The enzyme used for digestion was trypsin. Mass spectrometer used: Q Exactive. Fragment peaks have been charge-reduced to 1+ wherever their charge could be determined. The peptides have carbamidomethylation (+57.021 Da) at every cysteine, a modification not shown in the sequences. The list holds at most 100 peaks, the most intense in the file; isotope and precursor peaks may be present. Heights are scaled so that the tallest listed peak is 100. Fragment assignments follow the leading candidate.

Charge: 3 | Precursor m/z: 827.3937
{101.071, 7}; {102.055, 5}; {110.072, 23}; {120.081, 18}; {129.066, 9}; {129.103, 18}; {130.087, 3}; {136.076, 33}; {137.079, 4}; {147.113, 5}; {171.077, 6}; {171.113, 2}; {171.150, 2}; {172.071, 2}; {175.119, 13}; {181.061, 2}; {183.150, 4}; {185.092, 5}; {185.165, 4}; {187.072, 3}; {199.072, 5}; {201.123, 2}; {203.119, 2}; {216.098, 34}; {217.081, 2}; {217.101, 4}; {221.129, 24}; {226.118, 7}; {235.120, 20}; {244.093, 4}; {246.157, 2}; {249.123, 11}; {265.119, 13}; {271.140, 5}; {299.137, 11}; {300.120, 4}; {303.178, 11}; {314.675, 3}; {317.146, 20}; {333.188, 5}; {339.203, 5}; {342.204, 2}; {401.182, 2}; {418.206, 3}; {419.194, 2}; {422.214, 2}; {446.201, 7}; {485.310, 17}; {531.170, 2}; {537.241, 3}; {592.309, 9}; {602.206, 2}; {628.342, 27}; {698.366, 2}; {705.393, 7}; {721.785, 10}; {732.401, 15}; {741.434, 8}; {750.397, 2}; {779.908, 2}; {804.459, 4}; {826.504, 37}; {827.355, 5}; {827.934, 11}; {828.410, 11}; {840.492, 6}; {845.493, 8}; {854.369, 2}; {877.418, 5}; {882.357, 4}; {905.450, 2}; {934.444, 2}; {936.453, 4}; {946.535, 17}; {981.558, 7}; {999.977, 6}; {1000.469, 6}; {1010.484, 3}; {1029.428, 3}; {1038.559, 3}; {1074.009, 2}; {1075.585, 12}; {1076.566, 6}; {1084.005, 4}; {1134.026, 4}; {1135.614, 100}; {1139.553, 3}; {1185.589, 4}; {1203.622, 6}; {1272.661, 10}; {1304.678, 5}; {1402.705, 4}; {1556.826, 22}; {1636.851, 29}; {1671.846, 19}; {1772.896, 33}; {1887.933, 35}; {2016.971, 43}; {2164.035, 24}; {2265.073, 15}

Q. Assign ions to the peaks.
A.
1135.614 y10
2016.971 y18
1887.933 y17
216.098 b2
1772.896 y16
2164.035 y19
221.129 internal TF-CO
110.072 Imm-H
1556.826 y14
317.146 b3
235.120 internal HP
1671.846 y15
120.081 Imm-F
2265.073 y20
175.119 y1
249.123 internal TF
299.137 b3-H2O
303.178 y2
1272.661 y11
592.309 y5
101.071 Imm-Q
446.201 b4-H2O
705.393 y6
999.977 y18-H2O 2+
199.072 b2-NH3
185.092 internal PS
102.055 Imm-E
217.101 b2 isotope
804.459 y7
300.120 b3-NH3
1038.559 y9
750.397 y13 2+
422.214 internal GNLH
1074.009 y19-NH3 2+
217.081 internal DT
172.071 internal GN

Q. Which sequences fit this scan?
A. TNTFEDTN(deam)GNLHPSFVLTSTQR - 98%

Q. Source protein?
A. Calcium channel protein, putative (Tb10.70.4750, Q38BV7), residues 821 to 842.

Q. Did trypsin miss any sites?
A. No, none.

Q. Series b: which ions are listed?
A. b2 and b3.

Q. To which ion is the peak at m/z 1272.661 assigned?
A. At m/z 1272.661: y11, corresponding to the last 11 residues (HPSFVLTSTQR), charge 1+.